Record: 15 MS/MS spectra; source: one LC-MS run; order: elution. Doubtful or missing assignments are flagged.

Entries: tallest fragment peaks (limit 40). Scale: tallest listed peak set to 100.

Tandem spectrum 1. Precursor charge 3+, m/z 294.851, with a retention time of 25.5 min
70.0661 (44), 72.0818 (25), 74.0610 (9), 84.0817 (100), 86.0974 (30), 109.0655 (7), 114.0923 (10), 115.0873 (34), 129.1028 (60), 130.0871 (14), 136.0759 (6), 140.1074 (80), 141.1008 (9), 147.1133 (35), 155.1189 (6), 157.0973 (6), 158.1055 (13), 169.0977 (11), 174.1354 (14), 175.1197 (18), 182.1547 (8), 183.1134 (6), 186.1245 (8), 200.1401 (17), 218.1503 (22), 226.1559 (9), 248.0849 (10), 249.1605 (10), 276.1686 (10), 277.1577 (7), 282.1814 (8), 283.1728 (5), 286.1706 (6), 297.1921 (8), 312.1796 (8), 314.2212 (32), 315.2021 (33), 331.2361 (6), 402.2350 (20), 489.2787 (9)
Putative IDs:
- KAPK(+56.03)SPAK: 75%
- K(+56.03)APKSPAK: 15%
The site of the modification is ambiguous.
From protein: Histone H1.4 (H1-4, P10412)
Observed mass: 881.531 Da
What each peak is (top candidate): 70.0661 (P immonium), 74.0610 (y(1)++), 84.0817 (K-NH3 immonium), 129.1028 (y(1)-H2O), 130.0871 (y(1)-NH3), 147.1133 (y(1)), 158.1055 (y(3)++), 183.1134 (b(2)-NH3), 200.1401 (b(2)), 218.1503 (y(2)), 297.1921 (b(3)), 315.2021 (y(3)), 402.2350 (y(4))

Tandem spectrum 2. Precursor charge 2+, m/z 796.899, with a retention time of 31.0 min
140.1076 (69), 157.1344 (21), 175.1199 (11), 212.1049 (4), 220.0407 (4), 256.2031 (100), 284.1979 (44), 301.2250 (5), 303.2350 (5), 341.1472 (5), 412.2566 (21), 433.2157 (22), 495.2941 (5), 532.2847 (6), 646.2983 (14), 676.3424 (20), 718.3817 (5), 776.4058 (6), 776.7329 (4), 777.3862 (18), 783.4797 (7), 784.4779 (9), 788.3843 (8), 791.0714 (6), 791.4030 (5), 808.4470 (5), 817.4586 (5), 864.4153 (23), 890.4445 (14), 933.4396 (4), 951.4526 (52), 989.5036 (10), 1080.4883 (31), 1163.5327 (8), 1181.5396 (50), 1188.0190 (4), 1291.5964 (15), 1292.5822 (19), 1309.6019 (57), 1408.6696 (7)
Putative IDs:
- K(+56.03)VQTESSTGSVGSNR: 90%
Chemical formula: C63H109N21O27
Monoisotopic mass: 1591.7802 Da
Backbone bonds with an ion: 11 of 14
From protein: Protein pelota homolog (PELO, Q9BRX2)
Observed mass: 1591.783 Da
What each peak is: 157.1344 (a(1)), 175.1199 (y(1)), 256.2031 (a(2)), 284.1979 (b(2)), 412.2566 (b(3)), 433.2157 (y(4)), 495.2941 (b(4)-H2O), 532.2847 (y(5)), 646.2983 (y(13)-H2O++), 676.3424 (y(7)), 777.3862 (y(8)), 788.3843 (precursor-NH3++), 864.4153 (y(9)), 933.4396 (y(10)-H2O), 951.4526 (y(10)), 1080.4883 (y(11)), 1163.5327 (y(12)-H2O), 1181.5396 (y(12)), 1291.5964 (y(13)-H2O), 1292.5822 (y(13)-NH3), 1309.6019 (y(13)), 1408.6696 (y(14))

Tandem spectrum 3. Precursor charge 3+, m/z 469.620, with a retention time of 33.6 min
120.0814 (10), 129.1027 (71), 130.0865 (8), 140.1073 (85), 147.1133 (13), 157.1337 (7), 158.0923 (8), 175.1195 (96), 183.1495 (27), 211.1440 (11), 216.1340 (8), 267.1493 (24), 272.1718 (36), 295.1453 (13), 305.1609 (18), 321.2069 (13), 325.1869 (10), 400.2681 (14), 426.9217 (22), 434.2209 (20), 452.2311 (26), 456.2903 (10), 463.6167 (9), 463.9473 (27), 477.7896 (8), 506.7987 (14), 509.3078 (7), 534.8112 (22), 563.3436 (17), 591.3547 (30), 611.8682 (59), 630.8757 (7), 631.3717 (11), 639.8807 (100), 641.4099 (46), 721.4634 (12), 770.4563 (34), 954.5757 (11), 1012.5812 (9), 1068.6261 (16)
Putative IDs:
- KPLNK(+56.03)EGK(+56.03)KPR: 75%
- KPLNK(+56.03)EGKK(+56.03)PR: 15%
The site of the modification is ambiguous.
From protein: Small ribosomal subunit protein eS6 (RPS6, P62753)
Observed mass: 1405.838 Da
What each peak is (top candidate): 158.0923 (y(1)-NH3), 175.1195 (y(1)), 183.1495 (int. PL-CO), 211.1440 (int. PL), 272.1718 (y(2)), 321.2069 (y(5)++), 325.1869 (int. PLN), 400.2681 (y(3)), 426.9217 (y(10)+++), 463.6167 (precursor-H2O+++), 463.9473 (precursor-NH3+++), 477.7896 (y(7)++), 509.3078 (int. PLNK(+56.03)), 534.8112 (y(8)++), 591.3547 (y(9)++), 630.8757 (y(10)-H2O++), 631.3717 (y(10)-NH3++), 639.8807 (y(10)++), 641.4099 (y(5)), 770.4563 (y(6)), 954.5757 (y(7)), 1068.6261 (y(8))

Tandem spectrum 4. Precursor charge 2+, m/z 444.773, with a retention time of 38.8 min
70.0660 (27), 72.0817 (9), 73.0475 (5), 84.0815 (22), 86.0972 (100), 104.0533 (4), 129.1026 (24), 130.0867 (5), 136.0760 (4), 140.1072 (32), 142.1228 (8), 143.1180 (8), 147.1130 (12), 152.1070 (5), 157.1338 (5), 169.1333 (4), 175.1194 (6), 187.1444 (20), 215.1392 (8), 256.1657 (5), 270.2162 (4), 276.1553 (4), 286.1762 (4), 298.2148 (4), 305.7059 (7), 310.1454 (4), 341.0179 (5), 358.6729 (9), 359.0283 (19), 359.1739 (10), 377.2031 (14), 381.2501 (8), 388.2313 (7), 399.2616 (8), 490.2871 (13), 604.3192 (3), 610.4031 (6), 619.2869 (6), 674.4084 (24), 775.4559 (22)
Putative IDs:
- LTK(+56.03)LTEK: 90%
Chemical formula: C40H73N9O13
Monoisotopic mass: 887.5328 Da
Backbone bonds with an ion: 6 of 6
From protein: Adenosylhomocysteinase (AHCY, P23526)
Observed mass: 887.531 Da
What each peak is: 84.0815 (K-NH3 immonium), 86.0972 (L/I immonium), 129.1026 (y(1)-H2O), 130.0867 (y(1)-NH3), 147.1130 (y(1)), 187.1444 (a(2)), 215.1392 (b(2)), 270.2162 (int. K(+56.03)L-CO), 276.1553 (y(2)), 286.1762 (int. TK(+56.03)), 298.2148 (int. K(+56.03)L), 377.2031 (y(3)), 381.2501 (b(3)-H2O), 388.2313 (y(6)++), 399.2616 (b(3)), 490.2871 (y(4)), 674.4084 (y(5)), 775.4559 (y(6))

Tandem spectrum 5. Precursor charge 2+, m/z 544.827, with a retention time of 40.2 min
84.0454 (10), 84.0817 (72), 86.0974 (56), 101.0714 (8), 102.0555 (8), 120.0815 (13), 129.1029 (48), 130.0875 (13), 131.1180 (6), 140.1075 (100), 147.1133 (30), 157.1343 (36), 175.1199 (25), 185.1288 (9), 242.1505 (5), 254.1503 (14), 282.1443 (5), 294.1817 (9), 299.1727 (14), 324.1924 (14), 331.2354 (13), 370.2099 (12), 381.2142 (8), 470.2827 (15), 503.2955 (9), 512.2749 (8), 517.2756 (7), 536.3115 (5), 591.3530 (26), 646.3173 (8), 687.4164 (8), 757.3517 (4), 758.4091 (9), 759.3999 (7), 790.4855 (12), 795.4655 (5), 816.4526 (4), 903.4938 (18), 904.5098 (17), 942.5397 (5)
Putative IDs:
- K(+56.03)NAKPLSFK: 90%
Chemical formula: C51H85N13O13
Monoisotopic mass: 1087.6390 Da
Backbone bonds with an ion: 6 of 8
From protein: Peptidyl-prolyl cis-trans isomerase FKBP3 (FKBP3, Q00688)
Observed mass: 1087.639 Da
What each peak is: 84.0817 (K-NH3 immonium), 86.0974 (L/I immonium), 120.0815 (F immonium), 129.1029 (y(1)-H2O), 130.0875 (y(1)-NH3), 147.1133 (y(1)), 157.1343 (a(1)), 282.1443 (b(2)-NH3), 294.1817 (y(2)), 299.1727 (b(2)), 370.2099 (b(3)), 381.2142 (y(3)), 536.3115 (precursor-NH3++), 591.3530 (y(5)), 790.4855 (y(7)), 942.5397 (b(8))

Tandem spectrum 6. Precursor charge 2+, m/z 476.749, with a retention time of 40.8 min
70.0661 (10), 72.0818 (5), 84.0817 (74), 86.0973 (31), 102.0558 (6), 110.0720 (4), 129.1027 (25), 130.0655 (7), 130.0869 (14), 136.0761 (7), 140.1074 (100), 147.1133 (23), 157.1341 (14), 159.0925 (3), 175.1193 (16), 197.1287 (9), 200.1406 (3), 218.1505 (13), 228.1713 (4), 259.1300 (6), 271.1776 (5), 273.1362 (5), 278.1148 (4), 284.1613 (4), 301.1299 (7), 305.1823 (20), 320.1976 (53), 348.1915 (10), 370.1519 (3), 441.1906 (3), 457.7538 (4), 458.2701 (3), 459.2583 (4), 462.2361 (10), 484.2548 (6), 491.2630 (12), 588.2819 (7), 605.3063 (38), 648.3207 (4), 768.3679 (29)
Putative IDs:
- K(+56.03)YNWSAK: 90%
Chemical formula: C45H65N11O12
Monoisotopic mass: 951.4814 Da
Backbone bonds with an ion: 6 of 6
From protein: Large ribosomal subunit protein eL37 (RPL37, P61927)
Observed mass: 951.483 Da
What each peak is: 84.0817 (K-NH3 immonium), 129.1027 (y(1)-H2O), 130.0869 (y(1)-NH3), 136.0761 (Y immonium), 147.1133 (y(1)), 157.1341 (a(1)), 159.0925 (W immonium), 200.1406 (y(2)-H2O), 218.1505 (y(2)), 273.1362 (int. NW-CO), 278.1148 (int. YN), 301.1299 (int. NW), 305.1823 (y(3)), 320.1976 (a(2)), 348.1915 (b(2)), 462.2361 (b(3)), 491.2630 (y(4)), 588.2819 (y(5)-NH3), 605.3063 (y(5)), 648.3207 (b(4)), 768.3679 (y(6))

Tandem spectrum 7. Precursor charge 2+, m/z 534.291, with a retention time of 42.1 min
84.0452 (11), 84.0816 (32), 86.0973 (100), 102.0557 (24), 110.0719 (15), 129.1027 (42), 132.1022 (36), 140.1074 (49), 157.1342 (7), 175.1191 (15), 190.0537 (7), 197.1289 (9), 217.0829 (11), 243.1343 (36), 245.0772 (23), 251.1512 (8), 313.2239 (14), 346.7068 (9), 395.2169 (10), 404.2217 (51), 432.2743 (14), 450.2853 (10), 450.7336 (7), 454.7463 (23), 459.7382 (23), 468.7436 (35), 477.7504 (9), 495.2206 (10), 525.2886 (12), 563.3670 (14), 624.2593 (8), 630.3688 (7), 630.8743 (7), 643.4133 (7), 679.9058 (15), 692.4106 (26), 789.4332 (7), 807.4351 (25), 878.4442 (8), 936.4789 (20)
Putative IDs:
- KK(+56.03)HLEDEL: 70%
- K(+56.03)KHLEDEL: 15%
The site of the modification is ambiguous.
From protein: Thioredoxin domain-containing protein 12 (TXNDC12, O95881)
Observed mass: 1066.567 Da
What each peak is (top candidate): 84.0452 (E-H2O immonium), 84.0816 (K-NH3 immonium), 86.0973 (L/I immonium), 102.0557 (E immonium), 110.0719 (H immonium), 132.1022 (y(1)), 217.0829 (int. ED-CO), 243.1343 (y(2)-H2O), 245.0772 (int. ED), 251.1512 (int. HL), 313.2239 (b(2)), 346.7068 (b(5)++), 395.2169 (b(6)-H2O++), 404.2217 (b(6)++), 432.2743 (b(3)-H2O), 450.2853 (b(3)), 459.7382 (b(7)-H2O++), 468.7436 (b(7)++), 495.2206 (int. HLED), 525.2886 (precursor-H2O++), 563.3670 (b(4)), 692.4106 (b(5)), 789.4332 (b(6)-H2O), 807.4351 (b(6)), 936.4789 (b(7))

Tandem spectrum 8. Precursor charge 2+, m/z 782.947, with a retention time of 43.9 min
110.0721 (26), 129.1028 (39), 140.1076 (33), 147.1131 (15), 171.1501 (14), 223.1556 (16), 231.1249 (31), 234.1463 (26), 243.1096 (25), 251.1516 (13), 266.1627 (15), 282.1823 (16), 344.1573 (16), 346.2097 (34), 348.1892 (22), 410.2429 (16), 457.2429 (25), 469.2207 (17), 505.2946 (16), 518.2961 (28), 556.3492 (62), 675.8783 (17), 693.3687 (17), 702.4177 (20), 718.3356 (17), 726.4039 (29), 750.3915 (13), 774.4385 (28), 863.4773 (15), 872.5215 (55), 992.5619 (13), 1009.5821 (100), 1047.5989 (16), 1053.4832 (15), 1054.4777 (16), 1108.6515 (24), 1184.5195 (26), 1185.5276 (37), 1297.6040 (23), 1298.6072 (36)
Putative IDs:
- ITNQVHGLK(+56.03)GLNSK: 90%
Chemical formula: C68H117N21O21
Monoisotopic mass: 1563.8733 Da
Backbone bonds with an ion: 11 of 13
From protein: 26S proteasome non-ATPase regulatory subunit 7 (PSMD7, P51665)
Observed mass: 1563.879 Da
What each peak is: 110.0721 (H immonium), 129.1028 (y(1)-H2O), 147.1131 (y(1)), 234.1463 (y(2)), 243.1096 (int. NQ), 344.1573 (int. TNQ), 348.1892 (y(3)), 457.2429 (b(4)), 505.2946 (y(9)++), 518.2961 (y(5)), 675.8783 (y(12)++), 693.3687 (b(6)), 702.4177 (y(6)), 726.4039 (y(13)++), 750.3915 (b(7)), 774.4385 (precursor-NH3++), 863.4773 (b(8)), 872.5215 (y(8)), 992.5619 (y(9)-NH3), 1009.5821 (y(9)), 1047.5989 (b(9)), 1108.6515 (y(10))

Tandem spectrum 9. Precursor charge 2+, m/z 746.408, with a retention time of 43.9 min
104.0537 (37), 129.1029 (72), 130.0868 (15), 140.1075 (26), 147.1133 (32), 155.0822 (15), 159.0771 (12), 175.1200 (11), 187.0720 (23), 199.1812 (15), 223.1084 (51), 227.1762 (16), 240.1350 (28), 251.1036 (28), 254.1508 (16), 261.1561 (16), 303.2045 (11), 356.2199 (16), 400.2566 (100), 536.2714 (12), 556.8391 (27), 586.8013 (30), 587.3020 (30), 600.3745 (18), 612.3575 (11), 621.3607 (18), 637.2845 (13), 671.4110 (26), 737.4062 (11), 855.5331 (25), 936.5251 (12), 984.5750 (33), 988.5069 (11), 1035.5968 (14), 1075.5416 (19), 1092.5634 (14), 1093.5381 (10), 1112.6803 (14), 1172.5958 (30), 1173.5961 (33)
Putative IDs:
- SYEKEK(+56.03)ASLPGVK: 90%
Chemical formula: C67H110N16O22
Monoisotopic mass: 1490.7981 Da
Backbone bonds with an ion: 9 of 12
From protein: Elongation factor 1-beta (EEF1B2, P24534)
Observed mass: 1490.801 Da
What each peak is: 129.1029 (y(1)-H2O), 130.0868 (y(1)-NH3), 147.1133 (y(1)), 155.0822 (int. PG), 159.0771 (int. AS), 223.1084 (a(2)), 251.1036 (b(2)), 254.1508 (int. PGV), 303.2045 (y(3)), 400.2566 (y(4)), 556.8391 (y(10)++), 586.8013 (b(10)-NH3++), 587.3020 (b(10)-NH3++ isotope), 600.3745 (y(6)), 612.3575 (y(11)-H2O++), 621.3607 (y(11)++), 637.2845 (b(5)), 671.4110 (y(7)), 737.4062 (precursor-H2O++), 855.5331 (y(8)), 984.5750 (y(9)), 1075.5416 (b(9)-NH3), 1092.5634 (b(9)), 1112.6803 (y(10)), 1172.5958 (b(10)-NH3), 1173.5961 (b(10)-NH3 isotope)

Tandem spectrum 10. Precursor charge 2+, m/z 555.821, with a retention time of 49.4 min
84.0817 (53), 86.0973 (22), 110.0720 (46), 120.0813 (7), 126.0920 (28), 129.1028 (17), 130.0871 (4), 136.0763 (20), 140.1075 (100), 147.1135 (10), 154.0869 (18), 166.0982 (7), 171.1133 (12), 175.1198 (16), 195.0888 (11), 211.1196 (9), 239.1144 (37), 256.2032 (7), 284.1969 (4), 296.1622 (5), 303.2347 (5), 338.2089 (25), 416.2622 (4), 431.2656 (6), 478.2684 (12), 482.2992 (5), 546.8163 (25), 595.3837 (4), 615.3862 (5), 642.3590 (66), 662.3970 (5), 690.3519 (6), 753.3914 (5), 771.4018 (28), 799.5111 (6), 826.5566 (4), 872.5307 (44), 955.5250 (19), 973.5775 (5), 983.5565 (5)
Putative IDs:
- HTPLSK(+56.03)LMK: 85%
- something else: 15%
Chemical formula: C50H87N13O13S
Monoisotopic mass: 1109.6267 Da
Backbone bonds with an ion: 4 of 8
Observed mass: 1109.627 Da
What each peak is: 84.0817 (K-NH3 immonium), 86.0973 (L/I immonium), 110.0720 (H immonium), 129.1028 (y(1)-H2O), 130.0871 (y(1)-NH3), 147.1135 (y(1)), 211.1196 (a(2)), 239.1144 (b(2)), 482.2992 (int. PLSK(+56.03)), 546.8163 (precursor-H2O++), 595.3837 (int. PLSK(+56.03)L), 662.3970 (y(5)), 872.5307 (y(7)), 973.5775 (y(8))

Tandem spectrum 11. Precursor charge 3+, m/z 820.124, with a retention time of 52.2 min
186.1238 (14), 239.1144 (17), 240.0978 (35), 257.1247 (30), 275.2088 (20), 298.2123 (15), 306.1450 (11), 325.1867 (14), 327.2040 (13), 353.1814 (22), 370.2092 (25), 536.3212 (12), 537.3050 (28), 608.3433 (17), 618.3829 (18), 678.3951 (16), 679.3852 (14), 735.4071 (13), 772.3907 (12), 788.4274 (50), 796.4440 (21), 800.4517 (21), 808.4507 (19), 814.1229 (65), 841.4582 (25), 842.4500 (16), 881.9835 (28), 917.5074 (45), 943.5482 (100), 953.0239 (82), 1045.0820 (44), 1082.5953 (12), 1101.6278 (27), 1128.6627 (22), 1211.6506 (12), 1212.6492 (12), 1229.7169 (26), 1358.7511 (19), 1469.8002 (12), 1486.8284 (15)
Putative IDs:
- QQIK(+56.03)AAYLQETGKPLDETLKK: 90%
Chemical formula: C110H184N28O35
Monoisotopic mass: 2457.3479 Da
Backbone bonds with an ion: 14 of 20
From protein: Annexin A1 (ANXA1, P04083)
Observed mass: 2457.350 Da
What each peak is: 186.1238 (int. GK), 239.1144 (b(2)-H2O), 240.0978 (b(2)-NH3), 257.1247 (b(2)), 275.2088 (y(2)), 298.2123 (int. IK(+56.03)), 306.1450 (int. AAY), 327.2040 (int. K(+56.03)AA), 353.1814 (b(3)-NH3), 370.2092 (b(3)), 536.3212 (y(9)++), 537.3050 (b(4)-NH3), 608.3433 (b(5)-NH3), 618.3829 (y(5)), 678.3951 (b(6)-H2O), 679.3852 (b(6)-NH3), 800.4517 (y(14)++), 814.1229 (precursor-H2O+++), 841.4582 (b(7)-H2O), 842.4500 (b(7)-NH3), 881.9835 (y(15)++), 917.5074 (y(16)++), 943.5482 (y(8)), 953.0239 (y(17)++), 1045.0820 (y(18)++), 1082.5953 (b(9)-H2O), 1101.6278 (y(19)++), 1128.6627 (y(10)), 1211.6506 (b(10)-H2O), 1212.6492 (b(10)-H2O isotope), 1229.7169 (y(11)), 1358.7511 (y(12)), 1469.8002 (y(13)-NH3), 1486.8284 (y(13))

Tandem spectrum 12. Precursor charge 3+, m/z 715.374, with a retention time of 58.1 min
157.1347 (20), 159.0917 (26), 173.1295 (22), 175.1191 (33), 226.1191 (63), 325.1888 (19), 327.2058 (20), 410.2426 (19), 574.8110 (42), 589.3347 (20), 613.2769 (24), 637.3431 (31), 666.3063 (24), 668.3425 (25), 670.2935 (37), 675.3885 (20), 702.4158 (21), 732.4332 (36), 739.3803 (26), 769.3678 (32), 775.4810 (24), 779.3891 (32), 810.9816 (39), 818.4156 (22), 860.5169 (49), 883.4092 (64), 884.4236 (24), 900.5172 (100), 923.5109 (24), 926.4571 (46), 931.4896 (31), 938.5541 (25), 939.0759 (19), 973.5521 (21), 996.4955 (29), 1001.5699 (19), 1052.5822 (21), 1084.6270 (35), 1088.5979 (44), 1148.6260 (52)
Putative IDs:
- AHSSMVGVNLPQK(+56.03)AGGFLM(+15.99)K: 40%
- something else: 60%
Observed mass: 2143.100 Da
What each peak is: 325.1888 (int. NLP), 327.2058 (int. VNL), 410.2426 (int. PQK(+56.03)), 574.8110 (y(10)++), 613.2769 (b(6)), 668.3425 (y(6)), 670.2935 (b(7)), 739.3803 (y(7)), 769.3678 (b(8)), 883.4092 (b(9)), 923.5109 (y(8)), 996.4955 (b(10)), 1148.6260 (y(10))

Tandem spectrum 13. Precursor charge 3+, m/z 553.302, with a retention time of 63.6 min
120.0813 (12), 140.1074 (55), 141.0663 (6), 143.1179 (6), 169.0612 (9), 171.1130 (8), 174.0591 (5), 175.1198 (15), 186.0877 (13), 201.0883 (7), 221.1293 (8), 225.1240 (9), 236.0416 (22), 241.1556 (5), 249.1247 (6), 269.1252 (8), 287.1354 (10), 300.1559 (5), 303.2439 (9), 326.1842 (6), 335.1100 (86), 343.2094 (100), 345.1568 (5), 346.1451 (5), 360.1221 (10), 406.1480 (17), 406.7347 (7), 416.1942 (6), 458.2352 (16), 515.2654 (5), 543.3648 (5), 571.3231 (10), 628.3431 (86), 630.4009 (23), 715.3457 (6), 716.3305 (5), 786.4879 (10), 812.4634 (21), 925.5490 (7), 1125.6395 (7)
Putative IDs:
- ANTFVAELK(+56.03)GLDPAR: 90%
Chemical formula: C74H120N20O23
Monoisotopic mass: 1656.8835 Da
Backbone bonds with an ion: 9 of 14
From protein: Malate dehydrogenase, mitochondrial (MDH2, P40926)
Observed mass: 1656.884 Da
What each peak is: 120.0813 (F immonium), 143.1179 (int. VA-CO), 169.0612 (b(2)-NH3), 171.1130 (int. VA), 175.1198 (y(1)), 186.0877 (b(2)), 201.0883 (int. AE), 221.1293 (int. TF-CO), 249.1247 (int. TF), 269.1252 (b(3)-H2O), 287.1354 (b(3)), 300.1559 (int. VAE), 326.1842 (y(3)-NH3), 343.2094 (y(3)), 406.7347 (y(7)++), 416.1942 (b(4)-H2O), 458.2352 (y(4)), 515.2654 (b(5)-H2O), 571.3231 (y(5)), 628.3431 (y(6)), 715.3457 (b(7)-H2O), 716.3305 (b(7)-NH3), 812.4634 (y(7)), 925.5490 (y(8))

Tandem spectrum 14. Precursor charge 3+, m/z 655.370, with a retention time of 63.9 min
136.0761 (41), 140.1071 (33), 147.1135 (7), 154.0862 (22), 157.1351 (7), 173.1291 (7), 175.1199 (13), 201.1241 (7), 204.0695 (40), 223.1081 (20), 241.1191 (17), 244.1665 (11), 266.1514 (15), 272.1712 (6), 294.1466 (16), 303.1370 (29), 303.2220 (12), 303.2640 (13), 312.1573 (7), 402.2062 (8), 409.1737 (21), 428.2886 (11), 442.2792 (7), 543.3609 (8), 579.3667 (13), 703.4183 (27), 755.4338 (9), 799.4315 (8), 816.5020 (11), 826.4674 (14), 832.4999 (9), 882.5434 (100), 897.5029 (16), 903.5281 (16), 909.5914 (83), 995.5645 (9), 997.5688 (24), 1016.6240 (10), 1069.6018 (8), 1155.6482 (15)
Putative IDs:
- KVDIIADAAYSIFQK(+56.03)PK isolated at M+1: 90%
Chemical formula: C92H147N21O26
Monoisotopic mass: 1962.0826 Da
Backbone bonds with an ion: 9 of 16
From protein: Hydroxysteroid dehydrogenase-like protein 2 (HSDL2, Q6YN16)
Observed mass: 1963.088 Da (M+1 peak)
What each peak is: 136.0761 (Y immonium), 147.1135 (y(1)), 244.1665 (y(2)), 428.2886 (y(3)), 703.4183 (y(5)), 755.4338 (b(7)), 816.5020 (y(6)), 826.4674 (b(8)), 897.5029 (b(9)), 903.5281 (y(7))

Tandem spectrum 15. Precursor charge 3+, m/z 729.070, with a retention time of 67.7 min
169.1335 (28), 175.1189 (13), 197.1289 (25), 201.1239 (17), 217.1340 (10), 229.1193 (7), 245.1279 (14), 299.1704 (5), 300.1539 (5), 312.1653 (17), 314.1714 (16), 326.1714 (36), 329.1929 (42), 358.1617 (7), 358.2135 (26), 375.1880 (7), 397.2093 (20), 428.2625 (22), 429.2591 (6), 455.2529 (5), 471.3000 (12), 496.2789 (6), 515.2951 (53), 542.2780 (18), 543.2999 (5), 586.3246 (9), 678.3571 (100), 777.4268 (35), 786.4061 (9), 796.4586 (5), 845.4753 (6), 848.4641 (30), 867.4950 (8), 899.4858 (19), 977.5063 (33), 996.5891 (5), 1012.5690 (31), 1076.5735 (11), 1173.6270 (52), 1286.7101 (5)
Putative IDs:
- DLEK(+56.03)PFLLPVEAVYSVPGR: 90%
Chemical formula: C103H161N23O29
Monoisotopic mass: 2184.1831 Da
Backbone bonds with an ion: 15 of 18
From protein: Elongation factor Tu, mitochondrial (TUFM, P49411)
Observed mass: 2184.188 Da
What each peak is: 169.1335 (int. PV-CO), 175.1189 (y(1)), 197.1289 (int. PV), 201.1239 (a(2)), 217.1340 (int. PF-CO), 229.1193 (b(2)), 245.1279 (int. PF), 300.1539 (int. VEA), 312.1653 (y(3)-NH3), 314.1714 (int. EK(+56.03)), 326.1714 (int. PVE), 329.1929 (y(3)), 358.1617 (b(3)), 358.2135 (int. PFL), 397.2093 (int. PVEA), 428.2625 (y(4)), 471.3000 (int. PFLL), 496.2789 (int. PVEAV), 515.2951 (y(5)), 542.2780 (b(4)), 678.3571 (y(6)), 777.4268 (y(7)), 786.4061 (b(6)), 848.4641 (y(8)), 899.4858 (b(7)), 977.5063 (y(9)), 1012.5690 (b(8)), 1076.5735 (y(10)), 1173.6270 (y(11)), 1286.7101 (y(12))

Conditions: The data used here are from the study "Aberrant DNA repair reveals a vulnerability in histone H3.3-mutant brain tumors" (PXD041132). The sample was prepared from Homo sapiens. The study asks how pediatric glioma histone H3.3 mutations (K27M, G34R, G34V) affect histone modifications alongside aberrant DNA repair. U2OS cells expressing SNAP-tagged wild-type or mutant H3.3 were extracted, and histone bands were profiled for post-translational modifications by label-free LC-MS/MS, with solvent blanks included. The sample: strain: U2OS; material: cells (histone gel bands from total extract). The peptides result from digestion with trypsin. Fragmentation was carried out by HCD, with Q Exactive HF as the instrument.